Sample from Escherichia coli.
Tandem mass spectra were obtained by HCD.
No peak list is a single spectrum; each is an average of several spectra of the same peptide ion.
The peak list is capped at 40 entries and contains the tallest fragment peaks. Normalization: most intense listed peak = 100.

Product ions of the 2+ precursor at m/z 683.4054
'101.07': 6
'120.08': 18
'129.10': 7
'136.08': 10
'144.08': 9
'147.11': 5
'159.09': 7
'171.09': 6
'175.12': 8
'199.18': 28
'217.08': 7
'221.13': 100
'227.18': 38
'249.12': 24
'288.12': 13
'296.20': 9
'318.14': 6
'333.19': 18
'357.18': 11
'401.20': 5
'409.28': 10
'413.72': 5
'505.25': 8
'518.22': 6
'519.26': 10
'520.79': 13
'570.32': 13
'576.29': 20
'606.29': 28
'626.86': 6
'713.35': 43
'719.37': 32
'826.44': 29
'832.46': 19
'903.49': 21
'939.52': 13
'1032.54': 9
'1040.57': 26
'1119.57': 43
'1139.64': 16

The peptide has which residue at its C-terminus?
R (arginine).

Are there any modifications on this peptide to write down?
No, there is none to report.

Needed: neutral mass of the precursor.
Taking the proton mass 1.00728 off the m/z and then multiplying by 2 gives 1364.796 Da.

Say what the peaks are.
{"101.07": "Q immonium", "175.12": "y1", "199.18": "a2", "227.18": "b2", "357.18": "y6 2+", "409.28": "b4-H2O", "413.72": "y7 2+", "505.25": "y4", "520.79": "y9 2+", "570.32": "y10 2+", "576.29": "y5", "626.86": "y11 2+", "713.35": "y6", "826.44": "y7", "939.52": "y8", "1040.57": "y9", "1139.64": "y10"}

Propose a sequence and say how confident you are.
ILVTLLHAMQAR
Certainty: 99%